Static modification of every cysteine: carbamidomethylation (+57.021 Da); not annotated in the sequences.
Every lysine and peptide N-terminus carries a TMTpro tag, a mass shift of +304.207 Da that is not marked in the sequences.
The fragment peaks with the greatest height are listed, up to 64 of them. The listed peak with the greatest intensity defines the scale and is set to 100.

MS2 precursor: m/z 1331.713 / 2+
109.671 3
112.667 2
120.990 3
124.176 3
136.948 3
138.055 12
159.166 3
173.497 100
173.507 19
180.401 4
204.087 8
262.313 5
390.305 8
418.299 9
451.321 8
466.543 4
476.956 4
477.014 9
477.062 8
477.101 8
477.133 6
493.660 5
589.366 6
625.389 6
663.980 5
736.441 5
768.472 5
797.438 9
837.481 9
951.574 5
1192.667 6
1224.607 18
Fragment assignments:
390.305,a1
418.299,b1
451.321,y1
589.366,b3
625.389,y3
736.441,b4
797.438,y5
837.481,b5
1192.667,b8
1224.607,y9
Ranking: {"IGNFTIQNVFPQSDGDSSK": 0.90}
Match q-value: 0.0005
From protein: Heat shock 70 kDa protein 4L (Hspa4l, P48722)
Order not shown by the fragments: G2-N3, I6-N8, V9-F10, P11-D14, G15-D16

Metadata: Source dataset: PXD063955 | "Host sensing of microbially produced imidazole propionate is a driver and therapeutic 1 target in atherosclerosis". Source species: Mus musculus. Proteins were subjected to digestion with trypsin. MS/MS on Orbitrap Fusion, fragmentation by HCD.